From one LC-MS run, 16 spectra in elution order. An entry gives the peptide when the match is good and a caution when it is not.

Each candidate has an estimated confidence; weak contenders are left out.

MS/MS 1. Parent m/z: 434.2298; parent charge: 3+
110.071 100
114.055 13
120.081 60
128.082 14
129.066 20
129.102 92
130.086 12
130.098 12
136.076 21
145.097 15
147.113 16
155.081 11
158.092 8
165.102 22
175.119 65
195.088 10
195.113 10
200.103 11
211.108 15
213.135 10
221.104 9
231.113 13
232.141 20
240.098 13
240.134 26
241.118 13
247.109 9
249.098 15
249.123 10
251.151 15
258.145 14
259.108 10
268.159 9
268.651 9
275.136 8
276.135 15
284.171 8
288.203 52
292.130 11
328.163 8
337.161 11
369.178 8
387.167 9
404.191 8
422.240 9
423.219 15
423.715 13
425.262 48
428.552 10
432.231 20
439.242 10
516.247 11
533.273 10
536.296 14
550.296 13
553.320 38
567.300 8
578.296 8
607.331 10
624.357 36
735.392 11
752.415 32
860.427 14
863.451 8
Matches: no confident match

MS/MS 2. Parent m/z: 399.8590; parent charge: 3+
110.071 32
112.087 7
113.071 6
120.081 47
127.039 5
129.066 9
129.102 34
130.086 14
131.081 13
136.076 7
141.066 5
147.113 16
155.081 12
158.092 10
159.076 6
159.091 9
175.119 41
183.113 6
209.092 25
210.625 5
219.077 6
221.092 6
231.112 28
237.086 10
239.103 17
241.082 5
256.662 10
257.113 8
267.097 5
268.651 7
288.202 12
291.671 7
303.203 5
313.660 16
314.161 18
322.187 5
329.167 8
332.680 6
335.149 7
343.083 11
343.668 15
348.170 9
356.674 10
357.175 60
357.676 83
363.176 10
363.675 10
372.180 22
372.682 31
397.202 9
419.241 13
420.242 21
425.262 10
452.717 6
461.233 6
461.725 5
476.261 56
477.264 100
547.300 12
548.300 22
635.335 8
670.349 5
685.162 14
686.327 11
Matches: {"EFQQEQ[Ammonia-loss]HLR": "60%", "EFQQ[Ammonia-loss]EQHLR": "10%"}
The fragments leave the site open.
Ion assignments, taking the likeliest candidate:
110.07: immonium H
112.09: immonium R-NH3
120.08: immonium F
158.09: y1-NH3
175.12: y1
268.65: y4++
288.20: y2
397.20: y6++
425.26: y3
452.72: y7-NH3++
461.23: y7++

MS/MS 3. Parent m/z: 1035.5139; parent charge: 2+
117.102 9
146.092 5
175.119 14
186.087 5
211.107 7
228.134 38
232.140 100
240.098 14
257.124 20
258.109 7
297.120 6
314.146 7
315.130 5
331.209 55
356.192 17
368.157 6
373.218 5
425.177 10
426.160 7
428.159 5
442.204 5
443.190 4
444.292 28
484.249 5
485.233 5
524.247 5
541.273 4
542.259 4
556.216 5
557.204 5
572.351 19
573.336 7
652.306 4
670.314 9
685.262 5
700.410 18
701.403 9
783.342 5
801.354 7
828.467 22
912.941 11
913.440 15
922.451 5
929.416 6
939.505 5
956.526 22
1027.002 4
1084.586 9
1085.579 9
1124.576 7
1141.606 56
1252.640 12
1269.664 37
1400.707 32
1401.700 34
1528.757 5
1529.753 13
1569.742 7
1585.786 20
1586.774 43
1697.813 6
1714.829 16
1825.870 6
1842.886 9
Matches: {"VQQQGQ[Deamidated]MQGQQQQQIVGR": "95%"}
Modifications: deamidation on Q6 | Calculated monoisotopic mass: 2069.0072 Da | Backbone bonds with an ion: 16 of 17 | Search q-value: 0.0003 | Residues whose order the peaks leave open: V1-Q2
Ion assignments:
175.12: y1
186.09: int QG
211.11: b2-NH3
228.13: b2
232.14: y2
257.12: int QQ
314.15: int QQG
315.13: int QGQ[Deamidated]
331.21: y3
356.19: b3
442.20: int QQQG
443.19: int QQGQ[Deamidated]
444.29: y4
484.25: b4
524.25: b5-NH3
541.27: b5
572.35: y5
652.31: b6-H2O
670.31: b6
700.41: y6
783.34: b7-H2O
801.35: b7
828.47: y7
913.44: y16-NH3++
929.42: b8
939.51: y8-NH3
956.53: y8
1027.00: precursor-NH3++
1084.59: y9
1124.58: y10-NH3
1141.61: y10
1252.64: y11-NH3
1269.66: y11
1400.71: y12
1401.70: y12 13C
1529.75: y13
1569.74: y14-NH3
1586.77: y14
1697.81: y15-NH3
1714.83: y15
1825.87: y16-NH3
1842.89: y16

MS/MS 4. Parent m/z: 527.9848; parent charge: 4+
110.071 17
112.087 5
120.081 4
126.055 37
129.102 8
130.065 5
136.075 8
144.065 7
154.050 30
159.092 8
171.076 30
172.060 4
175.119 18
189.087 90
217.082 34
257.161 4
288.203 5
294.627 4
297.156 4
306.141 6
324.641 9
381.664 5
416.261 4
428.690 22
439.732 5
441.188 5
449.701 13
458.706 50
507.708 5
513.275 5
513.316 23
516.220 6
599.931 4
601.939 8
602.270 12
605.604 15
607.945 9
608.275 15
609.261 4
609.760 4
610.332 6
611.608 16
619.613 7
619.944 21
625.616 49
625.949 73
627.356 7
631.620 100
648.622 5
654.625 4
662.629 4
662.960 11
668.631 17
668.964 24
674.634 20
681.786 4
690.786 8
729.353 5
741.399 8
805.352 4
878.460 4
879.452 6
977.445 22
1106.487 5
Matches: {"SEAGRVEYWDHNNPQIR plus a calcium ion in place of two protons (+37.947 Da), site not determined": "90%"}
Ion assignments:
110.07: immonium H
112.09: immonium R-NH3
136.08: immonium Y
159.09: immonium W
175.12: y1
189.09: a2
217.08: b2
257.16: y4++
288.20: y2
416.26: y3
439.73: y7++
507.71: y8-NH3++
513.32: y4
516.22: y8++
607.95: y14+++
608.28: y14+++ 13C
609.26: y9++
609.76: y9++ 13C
610.33: y5-NH3
627.36: y5
631.62: y15+++
674.63: y16+++
681.79: y10-H2O++
690.79: y10++
729.35: b7
741.40: y6
878.46: y7

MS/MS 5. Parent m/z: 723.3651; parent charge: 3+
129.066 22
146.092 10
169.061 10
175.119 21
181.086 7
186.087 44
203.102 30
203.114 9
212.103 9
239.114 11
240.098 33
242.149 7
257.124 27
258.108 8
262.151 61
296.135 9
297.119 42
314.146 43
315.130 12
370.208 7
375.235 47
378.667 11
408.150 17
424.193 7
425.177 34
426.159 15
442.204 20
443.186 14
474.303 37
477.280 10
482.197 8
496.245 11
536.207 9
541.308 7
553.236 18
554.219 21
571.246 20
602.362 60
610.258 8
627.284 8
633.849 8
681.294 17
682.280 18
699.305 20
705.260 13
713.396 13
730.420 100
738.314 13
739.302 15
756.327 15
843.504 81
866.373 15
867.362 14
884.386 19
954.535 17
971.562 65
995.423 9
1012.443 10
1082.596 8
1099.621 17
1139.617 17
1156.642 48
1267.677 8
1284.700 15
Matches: {"QQGQQ[Deamidated]QGQQGQQLQQVISR": "70%", "QQGQ[Deamidated]QQGQQGQQLQQVISR": "25%"}
The fragments leave the site open.
Ion assignments, taking the likeliest candidate:
175.12: y1
186.09: int QG
239.11: b2-H2O
240.10: b2-NH3
242.15: int QL
257.12: b2
258.11: int QQ[Deamidated]
262.15: y2
296.14: b3-H2O
297.12: b3-NH3
314.15: b3
315.13: int GQQ[Deamidated]
370.21: int QQL
375.24: y3
424.19: b4-H2O
425.18: b4-NH3
442.20: b4
443.19: int QGQQ[Deamidated]
474.30: y4
477.28: y8-H2O++
541.31: y9-H2O++
553.24: b5-H2O
554.22: b5-NH3
571.25: b5
602.36: y5
633.85: y11-H2O++
681.29: b6-H2O
682.28: b6-NH3
699.31: b6
713.40: y6-NH3
730.42: y6
738.31: b7-H2O
739.30: b7-NH3
756.33: b7
843.50: y7
866.37: b8-H2O
867.36: b8-NH3
884.39: b8
954.54: y8-NH3
971.56: y8
995.42: b9-NH3
1012.44: b9
1082.60: y9-NH3
1099.62: y9
1139.62: y10-NH3
1156.64: y10
1267.68: y11-NH3
1284.70: y11

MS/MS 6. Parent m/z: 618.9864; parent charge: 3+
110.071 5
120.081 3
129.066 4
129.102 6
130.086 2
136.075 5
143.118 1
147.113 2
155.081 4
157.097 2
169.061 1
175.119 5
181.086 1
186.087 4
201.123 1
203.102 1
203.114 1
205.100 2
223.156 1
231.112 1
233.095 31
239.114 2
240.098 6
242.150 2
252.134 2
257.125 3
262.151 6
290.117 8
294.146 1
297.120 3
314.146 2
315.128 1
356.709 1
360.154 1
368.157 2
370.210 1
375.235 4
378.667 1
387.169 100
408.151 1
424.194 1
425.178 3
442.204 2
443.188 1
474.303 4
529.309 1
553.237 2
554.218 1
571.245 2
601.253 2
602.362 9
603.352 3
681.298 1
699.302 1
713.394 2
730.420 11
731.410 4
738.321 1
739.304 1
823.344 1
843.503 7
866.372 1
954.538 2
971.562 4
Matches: {"QQQGQ[Deamidated]QGQQLQQVISR": "90%", "QQQ[Deamidated]GQQGQQLQQVISR": "5%"}
The fragments leave the site open.
Modifications: deamidation on Q5 | Calculated monoisotopic mass: 1853.9344 Da | Backbone bonds with an ion: 12 of 15 | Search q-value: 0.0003 | Residues whose order the peaks leave open: Q3-G4, G7-Q8
Ion assignments, taking the likeliest candidate:
175.12: y1
239.11: b2-H2O
240.10: b2-NH3
257.13: b2
262.15: y2
314.15: int QQG
315.13: int QGQ[Deamidated]
356.71: y6-H2O++
368.16: b3-NH3
370.21: int QQL
375.24: y3
424.19: b4-H2O
425.18: b4-NH3
442.20: b4
443.19: int QQGQ[Deamidated]
474.30: y4
553.24: b5-H2O
554.22: b5-NH3
571.25: b5
602.36: y5
681.30: b6-H2O
699.30: b6
713.39: y6-NH3
730.42: y6
738.32: b7-H2O
739.30: b7-NH3
843.50: y7
866.37: b8-H2O
954.54: y8-NH3
971.56: y8

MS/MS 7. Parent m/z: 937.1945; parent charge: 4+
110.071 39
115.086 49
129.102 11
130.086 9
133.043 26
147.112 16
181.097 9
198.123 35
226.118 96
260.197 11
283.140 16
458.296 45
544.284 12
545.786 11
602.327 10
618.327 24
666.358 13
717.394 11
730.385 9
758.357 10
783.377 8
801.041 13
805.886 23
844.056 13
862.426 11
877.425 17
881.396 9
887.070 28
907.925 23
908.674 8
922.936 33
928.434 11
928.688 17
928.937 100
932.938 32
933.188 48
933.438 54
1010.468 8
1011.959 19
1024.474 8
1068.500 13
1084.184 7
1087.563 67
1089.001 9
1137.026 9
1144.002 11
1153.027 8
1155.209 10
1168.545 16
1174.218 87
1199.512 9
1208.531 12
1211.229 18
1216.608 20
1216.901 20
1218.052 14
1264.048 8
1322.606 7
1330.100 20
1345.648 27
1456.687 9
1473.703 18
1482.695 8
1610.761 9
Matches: {"SQ[Deamidated]GPQQRPPLLQQC[Carbamidomethyl]C[Carbamidomethyl]NELHQEEPLC[Carbamidomethyl]VC[Carbamidomethyl]PTLK": "50%", "SQGPQQ[Deamidated]RPPLLQQC[Carbamidomethyl]C[Carbamidomethyl]NELHQEEPLC[Carbamidomethyl]VC[Carbamidomethyl]PTLK": "25%", "SQGPQ[Deamidated]QRPPLLQQC[Carbamidomethyl]C[Carbamidomethyl]NELHQEEPLC[Carbamidomethyl]VC[Carbamidomethyl]PTLK": "25%"}
The fragments leave the site open.
Ion assignments, taking the likeliest candidate:
110.07: immonium H
129.10: y1-H2O
130.09: y1-NH3
133.04: immonium C(cam)
147.11: y1
198.12: int PQ-CO
226.12: int PQ
260.20: y2
283.14: int GPQ
458.30: y4
544.28: y9++
545.79: b10++
602.33: b11++
618.33: y5
666.36: b12++
717.39: y6
730.39: b13++
758.36: b19+++
783.38: b7
801.04: b20+++
805.89: y13++
844.06: b21+++
862.43: y14++
877.43: y7
887.07: b22+++
932.94: precursor-NH3++++
933.19: precursor-NH3++++ 13C
933.44: precursor-NH3++++ 13C2
1010.47: b25+++
1011.96: b17++
1068.50: b18++
1087.56: y9
1137.03: b19++
1144.00: y18++
1199.51: y19-NH3++
1216.61: y10
1330.10: b22++
1345.65: y11
1456.69: y12-NH3
1473.70: y12
1610.76: y13

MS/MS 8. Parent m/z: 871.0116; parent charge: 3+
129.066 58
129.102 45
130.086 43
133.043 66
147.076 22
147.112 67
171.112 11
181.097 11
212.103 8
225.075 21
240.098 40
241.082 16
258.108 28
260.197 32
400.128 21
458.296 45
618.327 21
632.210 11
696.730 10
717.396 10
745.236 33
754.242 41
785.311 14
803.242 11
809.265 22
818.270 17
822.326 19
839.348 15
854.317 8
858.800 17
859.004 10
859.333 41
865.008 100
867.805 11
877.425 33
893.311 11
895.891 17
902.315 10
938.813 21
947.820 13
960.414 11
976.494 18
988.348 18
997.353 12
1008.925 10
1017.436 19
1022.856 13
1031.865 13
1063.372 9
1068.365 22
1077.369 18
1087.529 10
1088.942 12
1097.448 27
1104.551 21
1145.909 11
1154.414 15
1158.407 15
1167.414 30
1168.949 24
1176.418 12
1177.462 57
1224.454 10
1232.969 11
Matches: not identified

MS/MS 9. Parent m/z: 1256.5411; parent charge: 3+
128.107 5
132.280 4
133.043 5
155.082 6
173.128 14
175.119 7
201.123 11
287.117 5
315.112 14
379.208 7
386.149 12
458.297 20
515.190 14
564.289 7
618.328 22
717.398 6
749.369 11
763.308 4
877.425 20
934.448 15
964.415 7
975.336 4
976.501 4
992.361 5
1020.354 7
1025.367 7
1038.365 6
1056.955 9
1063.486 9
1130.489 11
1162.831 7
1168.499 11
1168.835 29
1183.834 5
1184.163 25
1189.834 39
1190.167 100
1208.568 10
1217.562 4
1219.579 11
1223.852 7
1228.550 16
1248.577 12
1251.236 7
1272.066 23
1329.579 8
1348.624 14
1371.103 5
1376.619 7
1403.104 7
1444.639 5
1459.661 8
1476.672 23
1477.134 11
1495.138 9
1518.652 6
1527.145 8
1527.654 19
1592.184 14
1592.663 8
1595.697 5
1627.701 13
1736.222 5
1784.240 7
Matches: {"VTPGC[Carbamidomethyl]AETFM[Oxidation]DSPVFGQGQSQEQGQEGQGQGQGFR plus a sodium ion in place of a proton (+21.982 Da), site not determined": "70%", "VTP[Oxidation]GC[Carbamidomethyl]AETFMDSPVFGQGQSQEQGQEGQGQGQGFR and a sodium ion in place of a proton (+21.982 Da), position not fixed by the fragments": "20%"}
The fragments leave the site open.
Ion assignments, taking the likeliest candidate:
133.04: immonium C(cam)
173.13: a2
175.12: y1
201.12: b2
315.11: int PGC[Carbamidomethyl]
379.21: y3
386.15: int PGC[Carbamidomethyl]A
515.19: int PGC[Carbamidomethyl]AE
564.29: y5
749.37: y7
877.43: y8
934.45: y9
964.42: y18++
1056.96: y20++
1063.49: y10
1130.49: y21++
1189.83: y33+++
1190.17: y33+++ 13C
1228.55: y23++
1248.58: y12
1272.07: y24++
1329.58: y25++
1371.10: y26-CH4SO++
1376.62: y13
1403.10: y26++
1444.64: b14-CH4SO
1518.65: y28-NH3++
1527.15: y28++
1527.65: y14
1784.24: y33++

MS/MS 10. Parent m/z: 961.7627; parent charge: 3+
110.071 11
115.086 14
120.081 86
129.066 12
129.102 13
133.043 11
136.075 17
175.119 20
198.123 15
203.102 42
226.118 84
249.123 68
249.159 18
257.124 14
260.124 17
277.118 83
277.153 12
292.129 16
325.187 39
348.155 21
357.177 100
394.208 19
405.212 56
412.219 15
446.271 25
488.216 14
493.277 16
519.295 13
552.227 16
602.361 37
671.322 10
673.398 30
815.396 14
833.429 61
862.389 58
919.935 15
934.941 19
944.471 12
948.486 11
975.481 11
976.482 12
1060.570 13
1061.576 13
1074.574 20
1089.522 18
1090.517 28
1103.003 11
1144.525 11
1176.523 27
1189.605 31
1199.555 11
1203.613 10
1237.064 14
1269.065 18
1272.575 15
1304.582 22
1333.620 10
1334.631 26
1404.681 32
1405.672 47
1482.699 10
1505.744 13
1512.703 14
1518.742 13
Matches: {"FEAGQM[Oxidation]EVW[Dioxidation]DHTSNELQC[Carbamidomethyl]AGVTVAR": "35%"}
Ion assignments:
110.07: immonium H
120.08: immonium F
133.04: immonium C(cam)
175.12: y1
249.12: a2
257.12: int AGQ
277.12: b2
348.16: b3
357.18: int NEL
446.27: y4
602.36: y6
673.40: y7
833.43: y8
1074.57: y10
1203.61: y11
1404.68: y13
1505.74: y14

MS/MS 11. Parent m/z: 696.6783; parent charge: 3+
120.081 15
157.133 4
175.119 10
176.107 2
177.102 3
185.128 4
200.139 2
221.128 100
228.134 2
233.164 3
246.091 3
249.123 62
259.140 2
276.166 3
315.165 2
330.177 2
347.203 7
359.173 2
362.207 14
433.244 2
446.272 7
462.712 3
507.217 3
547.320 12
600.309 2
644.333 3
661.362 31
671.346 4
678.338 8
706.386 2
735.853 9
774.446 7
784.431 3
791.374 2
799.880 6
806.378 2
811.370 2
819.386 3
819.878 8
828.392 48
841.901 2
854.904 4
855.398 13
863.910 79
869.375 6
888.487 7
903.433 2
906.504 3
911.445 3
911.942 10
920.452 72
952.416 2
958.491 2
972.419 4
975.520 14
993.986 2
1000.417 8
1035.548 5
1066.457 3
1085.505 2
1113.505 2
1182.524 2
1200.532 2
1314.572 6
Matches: {"TFLAGQDNMLSNINTVATR, carrying a sodium ion in place of a proton (+21.982 Da) at an undetermined site": "90%"}
Ion assignments:
120.08: immonium F
157.13: int LA-CO
175.12: y1
185.13: int LA
200.14: int NI-CO
221.13: a2
228.13: int NI
246.09: int NM
249.12: b2
259.14: y2-NH3
276.17: y2
315.17: int LSN
330.18: y3-NH3
347.20: y3
359.17: int NML
362.21: b3
433.24: b4
446.27: y4
547.32: y5
600.31: b6-H2O
644.33: y6-NH3
661.36: y6
735.85: y13++
774.45: y7
791.37: y14-NH3++
799.88: y14++
819.39: y15-H2O++
819.88: y15-NH3++
828.39: y15++
854.90: y16-H2O++
855.40: y16-NH3++
863.91: y16++
869.38: b8
888.49: y8
911.45: y17-H2O++
911.94: y17-NH3++
920.45: y17++
958.49: y9-NH3
972.42: a9
975.52: y9
993.99: y18++
1000.42: b9
1085.51: a10
1113.51: b10
1182.52: b11-H2O
1200.53: b11
1314.57: b12

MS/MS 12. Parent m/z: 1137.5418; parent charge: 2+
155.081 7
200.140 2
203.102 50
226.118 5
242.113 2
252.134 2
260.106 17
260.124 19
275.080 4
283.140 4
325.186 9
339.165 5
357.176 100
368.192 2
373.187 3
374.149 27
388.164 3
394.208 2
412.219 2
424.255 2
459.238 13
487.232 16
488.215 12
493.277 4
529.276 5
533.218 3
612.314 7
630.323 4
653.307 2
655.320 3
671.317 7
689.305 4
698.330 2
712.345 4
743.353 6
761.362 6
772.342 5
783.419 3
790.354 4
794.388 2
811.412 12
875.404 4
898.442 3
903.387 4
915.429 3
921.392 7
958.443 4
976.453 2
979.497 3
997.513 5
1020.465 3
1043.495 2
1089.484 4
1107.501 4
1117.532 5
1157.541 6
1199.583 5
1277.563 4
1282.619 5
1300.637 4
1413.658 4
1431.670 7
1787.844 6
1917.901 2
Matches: {"VC[Carbamidomethyl]NIPQVSVC[Carbamidomethyl]PFQK[Formyl]TMPGPS": "90%"}
Modifications: carbamidomethylation on C2, carbamidomethylation on C10 and formylation on K14 | Calculated monoisotopic mass: 2273.0643 Da | Backbone bonds with an ion: 12 of 19 | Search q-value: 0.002 | Residues whose order the peaks leave open: V1-C2, P5-Q6, P11-T15, P19-S20
Ion assignments:
155.08: int PG
203.10: y2
226.12: int PQ
242.11: y3-H2O
252.13: int PGP
260.11: b2
260.12: y3
275.08: int C[Carbamidomethyl]N
325.19: int NIP
339.17: y4-H2O
357.18: y4
373.19: int PFQ
374.15: b3
388.16: int C[Carbamidomethyl]NI
412.22: int PQVS
459.24: a4
487.23: b4
488.22: y5
529.28: int PFQK[Formyl]
533.22: int C[Carbamidomethyl]PFQ
630.32: int PFQK[Formyl]T
671.32: int PQVSVC[Carbamidomethyl]
712.35: b6
761.36: int PFQK[Formyl]TM
783.42: a7
794.39: b7-NH3
811.41: b7
898.44: b8
979.50: b9-H2O
997.51: b9
1117.53: y10
1157.54: b10
1277.56: y11
1787.84: y16
1917.90: b16

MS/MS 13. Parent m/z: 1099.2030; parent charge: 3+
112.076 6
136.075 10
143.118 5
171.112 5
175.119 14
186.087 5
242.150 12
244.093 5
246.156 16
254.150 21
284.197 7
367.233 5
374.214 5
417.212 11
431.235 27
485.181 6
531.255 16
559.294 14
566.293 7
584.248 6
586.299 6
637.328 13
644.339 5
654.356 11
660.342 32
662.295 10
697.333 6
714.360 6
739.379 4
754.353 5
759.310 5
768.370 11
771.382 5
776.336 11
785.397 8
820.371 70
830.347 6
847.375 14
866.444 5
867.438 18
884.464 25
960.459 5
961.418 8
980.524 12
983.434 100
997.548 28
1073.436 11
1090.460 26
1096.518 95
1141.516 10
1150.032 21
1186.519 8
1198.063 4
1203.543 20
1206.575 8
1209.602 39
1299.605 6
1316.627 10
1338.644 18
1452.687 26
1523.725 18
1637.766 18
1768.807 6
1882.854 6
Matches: {"GILQGNAMVLPK[Formyl]YNMNANEILYC[Carbamidomethyl]TQGQAR": "90%"}
Modifications: formylation on K12 and carbamidomethylation on C23 | Calculated monoisotopic mass: 3294.5948 Da | Backbone bonds with an ion: 22 of 28 | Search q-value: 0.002 | Residues whose order the peaks leave open: G1-I2, Q4-A7, P11-Y13
Ion assignments:
136.08: immonium Y
143.12: a2
171.11: b2
175.12: y1
186.09: int QG
242.15: int LQ
244.09: int NE
246.16: y2
254.15: int PK[Formyl]
284.20: b3
367.23: int LPK[Formyl]
374.21: y3
417.21: int PK[Formyl]Y
431.24: y4
531.26: int PK[Formyl]YN
559.29: y5
566.29: b6-NH3
637.33: b7-NH3
654.36: b7
660.34: y6
662.30: int PK[Formyl]YNM
768.37: b8-NH3
776.34: int PK[Formyl]YNMN
785.40: b8
820.37: y7
867.44: b9-NH3
884.46: b9
980.52: b10-NH3
983.43: y8
997.55: b10
1096.52: y9
1141.52: y19-NH3++
1150.03: y19++
1198.06: y20-NH3++
1206.58: y20++
1209.60: y10
1338.64: y11
1452.69: y12
1523.73: y13
1637.77: y14
1768.81: y15
1882.85: y16

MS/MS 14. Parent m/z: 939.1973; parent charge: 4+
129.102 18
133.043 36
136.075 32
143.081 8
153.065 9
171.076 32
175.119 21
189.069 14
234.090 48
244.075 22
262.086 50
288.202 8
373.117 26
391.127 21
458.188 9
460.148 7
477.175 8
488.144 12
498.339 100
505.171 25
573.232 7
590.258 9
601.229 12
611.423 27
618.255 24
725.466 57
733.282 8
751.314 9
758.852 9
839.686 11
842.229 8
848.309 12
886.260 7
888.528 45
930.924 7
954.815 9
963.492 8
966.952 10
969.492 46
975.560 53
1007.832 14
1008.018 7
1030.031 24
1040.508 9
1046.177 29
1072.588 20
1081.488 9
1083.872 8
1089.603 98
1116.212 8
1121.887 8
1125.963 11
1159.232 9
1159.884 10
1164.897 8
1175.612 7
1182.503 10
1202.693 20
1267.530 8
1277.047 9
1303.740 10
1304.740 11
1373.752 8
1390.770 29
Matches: not identified

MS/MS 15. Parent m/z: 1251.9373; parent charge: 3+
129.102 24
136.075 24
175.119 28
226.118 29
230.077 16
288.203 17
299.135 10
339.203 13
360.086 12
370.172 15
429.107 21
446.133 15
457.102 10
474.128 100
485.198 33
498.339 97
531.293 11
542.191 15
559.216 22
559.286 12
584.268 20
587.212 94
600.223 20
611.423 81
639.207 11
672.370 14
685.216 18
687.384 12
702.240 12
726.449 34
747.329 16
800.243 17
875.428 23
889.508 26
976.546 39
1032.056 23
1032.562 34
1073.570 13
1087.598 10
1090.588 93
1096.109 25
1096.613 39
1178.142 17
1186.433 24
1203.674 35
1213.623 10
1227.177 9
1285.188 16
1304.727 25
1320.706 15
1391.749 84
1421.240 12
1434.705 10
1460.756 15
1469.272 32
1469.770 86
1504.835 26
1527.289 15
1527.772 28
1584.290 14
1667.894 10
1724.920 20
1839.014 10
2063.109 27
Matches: {"C[Pyro-carbamidomethyl]TDNLDDPSNADVYKPQLGYISTLNSYDLPILR": "70%"}
Ion assignments:
136.08: immonium Y
175.12: y1
226.12: int PQ
230.08: int DN
288.20: y2
299.14: int PSN
339.20: int PQL
360.09: b3
370.17: int PSNA
446.13: a4
457.10: b4-NH3
474.13: b4
485.20: int PSNAD
498.34: y4
559.22: a5
559.29: int PQLGY
584.27: int PSNADV
587.21: b5
611.42: y5
672.37: int PQLGYI
685.22: b6-NH3
702.24: b6
726.45: y6
800.24: b7-NH3
889.51: y7
976.55: y8
1032.06: y18++
1032.56: y18++ 13C
1073.57: y9-NH3
1087.60: y19-NH3++
1090.59: y9
1096.11: y19++
1096.61: y19++ 13C
1186.43: b11
1203.67: y10
1227.18: y21++
1304.73: y11
1391.75: y12
1460.76: y26-NH3++
1469.27: y26++
1469.77: y26++ 13C
1504.84: y13
1584.29: y28++
1667.89: y14
1724.92: y15
2063.11: y18

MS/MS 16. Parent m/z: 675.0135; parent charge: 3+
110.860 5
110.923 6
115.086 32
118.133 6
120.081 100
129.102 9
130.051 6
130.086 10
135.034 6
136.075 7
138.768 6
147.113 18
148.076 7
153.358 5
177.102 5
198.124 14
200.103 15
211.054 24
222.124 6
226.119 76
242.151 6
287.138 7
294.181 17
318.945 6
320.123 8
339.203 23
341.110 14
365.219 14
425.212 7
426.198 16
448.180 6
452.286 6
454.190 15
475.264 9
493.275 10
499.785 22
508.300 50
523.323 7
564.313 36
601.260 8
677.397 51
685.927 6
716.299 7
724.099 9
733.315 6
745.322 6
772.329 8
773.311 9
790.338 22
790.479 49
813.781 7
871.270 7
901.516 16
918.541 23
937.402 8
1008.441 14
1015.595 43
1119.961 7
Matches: {"QN[Deamidated]NIFN[Deamidated]GFAPQILAQAFK": "40%", "QNN[Deamidated]IFN[Deamidated]GFAPQILAQAFK": "35%", "QN[Deamidated]N[Deamidated]IFNGFAPQILAQAFK": "10%", "Q[Deamidated]N[Deamidated]NIFNGFAPQILAQAFK": "5%"}
The fragments leave the site open.
Ion assignments, taking the likeliest candidate:
120.08: immonium F
129.10: y1-H2O
130.09: y1-NH3
147.11: y1
198.12: int PQ-CO
200.10: int AQ
226.12: int PQ
242.15: int QI
294.18: y2
320.12: int FN[Deamidated]G
339.20: y6++
341.11: b3-NH3
365.22: y3
452.29: int PQIL
454.19: b4-NH3
475.26: y4-H2O
493.28: y4
499.79: y9-NH3++
508.30: y9++
523.32: int PQILA
564.31: y5
601.26: b5-NH3
677.40: y6
733.32: b6
772.33: b7-H2O
773.31: b7-NH3
790.34: b7
790.48: y7
901.52: y8-NH3
918.54: y8
937.40: b8
1008.44: b9
1015.60: y9

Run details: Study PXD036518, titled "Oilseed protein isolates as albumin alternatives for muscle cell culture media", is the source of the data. Conditions of this sample: organism: Brassica napus; material: rapeseed protein isolate; extract: alkaline extraction, acid precipitation, soluble at pH 7.2, ultrafiltration 3 kDa. The peptides result from digestion with trypsin. The instrument was Orbitrap Exploris 480, and the fragmentation method was HCD.